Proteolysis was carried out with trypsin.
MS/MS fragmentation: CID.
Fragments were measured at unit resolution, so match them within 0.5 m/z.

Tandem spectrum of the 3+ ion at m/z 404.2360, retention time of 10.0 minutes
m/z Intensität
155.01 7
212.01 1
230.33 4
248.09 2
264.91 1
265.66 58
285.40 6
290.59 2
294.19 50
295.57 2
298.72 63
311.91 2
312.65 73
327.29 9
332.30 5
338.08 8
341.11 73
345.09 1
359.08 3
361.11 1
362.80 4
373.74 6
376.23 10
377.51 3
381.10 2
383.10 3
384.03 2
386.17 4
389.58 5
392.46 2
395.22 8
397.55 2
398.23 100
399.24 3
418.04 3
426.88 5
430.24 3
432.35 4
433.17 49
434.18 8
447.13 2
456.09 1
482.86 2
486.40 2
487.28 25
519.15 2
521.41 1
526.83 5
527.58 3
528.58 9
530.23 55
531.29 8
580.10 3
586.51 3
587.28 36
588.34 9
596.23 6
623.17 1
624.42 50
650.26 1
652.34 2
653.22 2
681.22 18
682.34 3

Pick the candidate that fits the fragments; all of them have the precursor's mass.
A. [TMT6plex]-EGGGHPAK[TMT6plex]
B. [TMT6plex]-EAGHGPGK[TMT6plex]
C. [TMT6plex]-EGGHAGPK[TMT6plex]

The answer is [TMT6plex]-EAGHGPGK[TMT6plex], option B. Matching b and y ions: 10 for A, 17 for B and 9 for C.

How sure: 0.99
Interpreted peaks: y1 (376.23) | y2 (433.17) | y3 (530.23) | y3++ (265.66) | y4 (587.28) | y4++ (294.19) | y5++ (362.80) | b2 (430.24) | b3 (487.28) | b4++ (312.65) | b5 (681.22) | b5++ (341.11) | precursor-H2O+++ (398.23) | y2 isotope (434.18) | y3 isotope (531.29) | y4 isotope (588.34) | b5 isotope (682.34)